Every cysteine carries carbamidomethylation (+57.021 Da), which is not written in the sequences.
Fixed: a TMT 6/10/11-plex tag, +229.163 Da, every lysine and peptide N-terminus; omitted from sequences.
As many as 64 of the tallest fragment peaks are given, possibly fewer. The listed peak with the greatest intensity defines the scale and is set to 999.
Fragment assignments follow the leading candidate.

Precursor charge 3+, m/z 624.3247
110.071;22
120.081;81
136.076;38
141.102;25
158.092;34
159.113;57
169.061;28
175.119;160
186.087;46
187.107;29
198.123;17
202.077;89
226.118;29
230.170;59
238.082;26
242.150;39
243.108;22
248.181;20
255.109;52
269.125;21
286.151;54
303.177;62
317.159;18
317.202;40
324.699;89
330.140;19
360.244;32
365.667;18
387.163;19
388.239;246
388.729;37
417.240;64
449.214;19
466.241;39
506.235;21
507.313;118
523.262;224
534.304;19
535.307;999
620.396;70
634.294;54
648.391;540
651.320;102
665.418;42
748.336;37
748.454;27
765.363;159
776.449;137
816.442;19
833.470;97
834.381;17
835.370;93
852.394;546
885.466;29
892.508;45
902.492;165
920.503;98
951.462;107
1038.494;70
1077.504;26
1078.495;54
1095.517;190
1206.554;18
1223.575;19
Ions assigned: 175.119: y1 +R; 303.177: y2 +Q; 466.241: y3 +Y; 523.262: y4 +G; 651.320: y5 +Q; 765.363: y6 +N; 852.394: y7 +S; 951.462: y8 +V; 1038.494: y9 +S; 1095.517: y10 +G; 1223.575: y11 +Q; 317.202: b1 +S; 388.239: b2 +A; 535.307: b3 +F; 648.391: b4 +L; 776.449: b5 +Q; 833.470: b6 +G; 920.503: b7 +S; 158.092: y1-17; 286.151: y2-17; 449.214: y3-17; 506.235: y4-17; 634.294: y5-17; 748.336: y6-17; 834.381: y7-18; 835.370: y7-17; 1077.504: y10-18; 1078.495: y10-17; 1206.554: y11-17; 816.442: b6-17; 902.492: b7-18; 360.244: a2; 507.313: a3; 620.396: a4; 748.454: a5; 892.508: a7; 159.113: int. SV-28; 186.087: int. QG; 187.107: int. SV; 242.150: int. LQ; 243.108: int. NQ; 330.140: int. SNQ; 387.163: int. SNQG; 120.081: immonium F; 136.076: immonium Y; 230.170: intact tag
Plausible peptides:
  SAFLQGSVSNQGYQR | 99%
PTMs: only the fixed ones
Molecular formula: C78[13C]4H128N23[15N]O26
Calculated monoisotopic mass: 1869.9536 Da
Observed mass: 1869.952 Da
Residues whose order the peaks leave open: none

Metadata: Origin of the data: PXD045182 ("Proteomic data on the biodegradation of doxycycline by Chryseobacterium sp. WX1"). The material is from Chryseobacterium sp. P567. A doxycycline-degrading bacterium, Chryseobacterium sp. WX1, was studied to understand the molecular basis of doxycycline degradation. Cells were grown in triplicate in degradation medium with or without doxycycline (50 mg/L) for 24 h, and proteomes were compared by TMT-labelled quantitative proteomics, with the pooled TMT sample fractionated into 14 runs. Experimental condition: strain: WX1; material: cells; time: 24 h; medium: doxycycline degradation medium. Protein cleavage by trypsin. The peptide ions were fragmented by HCD; the mass spectrometer was Orbitrap Exploris 480.